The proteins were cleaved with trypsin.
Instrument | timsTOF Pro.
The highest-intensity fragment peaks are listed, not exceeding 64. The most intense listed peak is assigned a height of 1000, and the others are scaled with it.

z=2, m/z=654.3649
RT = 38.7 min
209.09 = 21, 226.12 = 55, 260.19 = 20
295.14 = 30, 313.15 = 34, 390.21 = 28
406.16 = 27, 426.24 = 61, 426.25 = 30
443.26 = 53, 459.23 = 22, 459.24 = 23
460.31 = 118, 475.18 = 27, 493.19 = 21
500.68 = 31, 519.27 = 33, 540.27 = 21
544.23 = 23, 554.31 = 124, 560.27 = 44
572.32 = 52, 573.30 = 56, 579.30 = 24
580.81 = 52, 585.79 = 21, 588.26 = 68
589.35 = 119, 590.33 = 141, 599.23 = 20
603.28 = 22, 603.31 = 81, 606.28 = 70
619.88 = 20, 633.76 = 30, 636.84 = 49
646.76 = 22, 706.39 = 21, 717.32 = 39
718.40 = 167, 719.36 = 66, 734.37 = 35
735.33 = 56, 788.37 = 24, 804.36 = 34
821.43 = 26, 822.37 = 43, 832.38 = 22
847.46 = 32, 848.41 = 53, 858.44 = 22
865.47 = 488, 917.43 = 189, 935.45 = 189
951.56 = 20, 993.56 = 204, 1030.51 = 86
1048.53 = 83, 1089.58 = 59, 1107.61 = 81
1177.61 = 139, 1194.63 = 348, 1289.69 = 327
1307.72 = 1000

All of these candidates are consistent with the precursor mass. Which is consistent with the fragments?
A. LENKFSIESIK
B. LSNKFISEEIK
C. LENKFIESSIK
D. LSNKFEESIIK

It's D: LSNKFEESIIK.

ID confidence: confident
Fragment matches: y2 +IK at 260.19, y4 +SI at 460.31, y5 +E at 589.35, y6 +E at 718.40, y7 +F at 865.47, y8 +K at 993.56, y9 +N at 1107.61, y9²⁺ at 554.31, y10 +S at 1194.63, b4 at 443.26, b5 +F at 590.33, b7 +EE at 848.41, b8 +S at 935.45, b9 +I at 1048.53, y7-H2O at 847.46, y9-H2O at 1089.58, y10-NH3 at 1177.61, b4-NH3 at 426.24, b5-H2O at 572.32, b5-NH3 at 573.30, b8-H2O at 917.43, prec at 1307.72, FEE internal at 406.16, FEES internal at 493.19